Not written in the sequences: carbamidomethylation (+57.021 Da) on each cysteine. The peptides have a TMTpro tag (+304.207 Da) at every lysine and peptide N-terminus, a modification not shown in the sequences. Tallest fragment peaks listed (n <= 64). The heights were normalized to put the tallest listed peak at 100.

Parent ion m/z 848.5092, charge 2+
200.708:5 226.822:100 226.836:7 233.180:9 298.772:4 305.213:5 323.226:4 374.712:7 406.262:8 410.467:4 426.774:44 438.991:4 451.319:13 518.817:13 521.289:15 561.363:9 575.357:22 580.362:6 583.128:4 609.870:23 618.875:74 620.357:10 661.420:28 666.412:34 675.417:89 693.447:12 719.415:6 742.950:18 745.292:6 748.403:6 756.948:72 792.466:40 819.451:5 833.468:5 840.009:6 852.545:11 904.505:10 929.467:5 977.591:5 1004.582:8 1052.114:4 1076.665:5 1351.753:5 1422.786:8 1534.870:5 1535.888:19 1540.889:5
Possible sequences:
#1 TDVVNAVLEK, probability 90%
Molecular formula: C63[13C]14H132N14[15N]4O23
Theoretical neutral mass: 1695.0064 Da
Share of listed intensity explained: 11%
Observed mass: 1695.004 Da
Residues whose order the peaks leave open: none
Identified fragments:
200.708 5 ?
226.822 100 ?
226.836 7 ?
233.180 9 ?
298.772 4 ?
305.213 5 whole tag
323.226 4 ?
374.712 7 ?
406.262 8 b1
410.467 4 ?
426.774 44 ?
438.991 4 ?
451.319 13 y1
518.817 13 ?
521.289 15 b2
561.363 9 ?
575.357 22 ?
580.362 6 y2
583.128 4 ?
609.870 23 ?
618.875 74 ?
620.357 10 b3
661.420 28 ?
666.412 34 ?
675.417 89 ?
693.447 12 y3
719.415 6 ?
742.950 18 ?
745.292 6 ?
748.403 6 ?
756.948 72 ?
792.466 40 ?
819.451 5 ?
833.468 5 b5
840.009 6 ?
852.545 11 ?
904.505 10 b6
929.467 5 ?
977.591 5 y6
1004.582 8 ?
1052.114 4 ?
1076.665 5 y7
1351.753 5 ?
1422.786 8 ?
1534.870 5 ?
1535.888 19 ?
1540.889 5 ?

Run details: enzyme=trypsin. The mass spectrometer was Orbitrap Fusion Lumos.